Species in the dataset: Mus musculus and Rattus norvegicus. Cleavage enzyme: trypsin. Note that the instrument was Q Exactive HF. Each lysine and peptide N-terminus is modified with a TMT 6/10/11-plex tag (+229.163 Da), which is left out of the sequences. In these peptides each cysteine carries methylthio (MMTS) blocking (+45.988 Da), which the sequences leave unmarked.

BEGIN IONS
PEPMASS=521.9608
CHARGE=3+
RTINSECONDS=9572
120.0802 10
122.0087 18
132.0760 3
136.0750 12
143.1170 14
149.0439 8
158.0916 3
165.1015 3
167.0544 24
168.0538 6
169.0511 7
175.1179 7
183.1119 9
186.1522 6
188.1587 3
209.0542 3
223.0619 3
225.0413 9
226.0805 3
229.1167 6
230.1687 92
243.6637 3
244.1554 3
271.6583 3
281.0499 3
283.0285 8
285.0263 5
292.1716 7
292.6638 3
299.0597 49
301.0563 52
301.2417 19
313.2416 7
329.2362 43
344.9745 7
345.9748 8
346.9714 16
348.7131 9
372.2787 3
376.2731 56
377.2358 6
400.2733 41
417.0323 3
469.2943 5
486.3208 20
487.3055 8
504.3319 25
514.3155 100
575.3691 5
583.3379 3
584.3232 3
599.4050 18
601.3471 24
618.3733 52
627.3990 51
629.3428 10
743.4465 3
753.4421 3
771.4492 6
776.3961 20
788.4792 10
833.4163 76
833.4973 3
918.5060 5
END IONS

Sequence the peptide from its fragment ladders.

Converting the precursor at m/z 521.9608 (3+) to neutral mass gives 1562.861 Da.

y series, C-terminal end first, starting from the mass of water plus a proton (19.018):
y1 376.2731: +357.2553 = K(+229.16)
y2 504.3319: +128.0588 = Q
y3 618.3733: +114.0414 = N
y5 788.4792: +170.1059 = a gap consistent with A + V, or G + L/I
Remainder from the last y ion to MH+: 775.39 = an open gap

b series, read from the N-terminus, starting from a proton (1.007):
b1 329.2362: +328.2289 = V with the terminal +229.16
b2 400.2733: +71.0371 = A
b3 514.3155: +114.0422 = N
b4 627.3990: +113.0835 = L/I
b5 776.3961: +148.9971 = C(+45.99)
b6 833.4163: +57.0202 = G

Across the two ladders, b 833.4163 to the complement of y 618.3733: 113.09 = L/I

Peptide matched to the spectrum: VANLCGINQK, computed mass 1562.868 Da. These steps cannot tell L from I.

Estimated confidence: high, 99%
Peak annotations:
* 376.2731 = y1
* 504.3319 = y2
* 618.3733 = y3
* 788.4792 = y5
* 329.2362 = b1
* 400.2733 = b2
* 514.3155 = b3
* 627.3990 = b4
* 776.3961 = b5
* 833.4163 = b6
* 487.3055 = y2-NH3
* 244.1554 = y2-NH3++
* 601.3471 = y3-NH3
* 771.4492 = y5-NH3
* 301.2417 = a1
* 372.2787 = a2
* 486.3208 = a3
* 599.4050 = a4
* 230.1687 = intact tag